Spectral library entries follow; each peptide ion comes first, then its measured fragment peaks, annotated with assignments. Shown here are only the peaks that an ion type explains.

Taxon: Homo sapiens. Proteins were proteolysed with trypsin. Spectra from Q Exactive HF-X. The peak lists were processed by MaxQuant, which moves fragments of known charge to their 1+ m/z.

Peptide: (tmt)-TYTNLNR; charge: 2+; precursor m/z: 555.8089
112.087 14 imm. R-NH3
136.076 14 imm. Y
158.093 16 y1-NH3
175.120 70 y1
230.171 100 tag ion
272.136 14 y2-NH3
289.163 8 y2
303.224 10 a1
331.219 16 b1
402.248 4 y3
466.288 4 a2
494.283 21 b2
499.264 7 y4-NH3
516.290 5 y4
546.805 3 prec-H2O 2+
567.336 4 a3
577.320 7 b3-H2O
595.331 21 b3
617.339 8 y5
681.378 7 a4
691.363 4 b4-H2O
709.375 51 b4
780.403 13 y6
794.466 7 a5
822.458 7 b5
1110.613 95 prec
Probability: 99%